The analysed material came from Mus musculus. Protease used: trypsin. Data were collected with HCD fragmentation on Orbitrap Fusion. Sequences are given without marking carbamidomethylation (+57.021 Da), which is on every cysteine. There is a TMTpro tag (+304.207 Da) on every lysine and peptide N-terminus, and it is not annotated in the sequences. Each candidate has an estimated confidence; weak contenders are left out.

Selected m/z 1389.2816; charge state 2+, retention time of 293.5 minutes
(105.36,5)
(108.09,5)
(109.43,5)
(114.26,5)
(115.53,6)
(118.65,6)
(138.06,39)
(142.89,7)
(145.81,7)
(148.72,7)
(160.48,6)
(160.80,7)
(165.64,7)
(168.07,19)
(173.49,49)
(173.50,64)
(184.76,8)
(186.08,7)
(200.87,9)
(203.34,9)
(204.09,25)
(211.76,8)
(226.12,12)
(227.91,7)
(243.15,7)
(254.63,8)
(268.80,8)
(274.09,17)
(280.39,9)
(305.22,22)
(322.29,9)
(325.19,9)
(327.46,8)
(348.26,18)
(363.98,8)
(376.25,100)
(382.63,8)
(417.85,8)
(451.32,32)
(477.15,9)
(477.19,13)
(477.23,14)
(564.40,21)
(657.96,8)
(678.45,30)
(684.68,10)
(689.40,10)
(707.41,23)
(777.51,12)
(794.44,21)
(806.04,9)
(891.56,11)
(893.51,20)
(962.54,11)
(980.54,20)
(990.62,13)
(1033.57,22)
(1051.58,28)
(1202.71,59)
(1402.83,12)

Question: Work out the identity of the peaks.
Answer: y_1 +K (451.32), y_2 +L (564.40), y_3 +N (678.45), y_4 +V (777.51), y_5 +N (891.56), y_6 +V (990.62), y_8 +PD (1202.71), y_10 +SI (1402.83), b_1 +A (376.25), b_4 +PSF (707.41), b_5 +S (794.44), b_6 +V (893.51), b_7 +S (980.54), b_8 +A (1051.58), b_4-H2O (689.40), b_7-H2O (962.54), b_8-H2O (1033.57), a_1 (348.26), int. PQ (226.12), int. PQV (325.19), intact tag (305.22)

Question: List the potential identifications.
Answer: APSFSVSAPQVSIPDVNVNLK
How sure: 90%
Next best: nothing close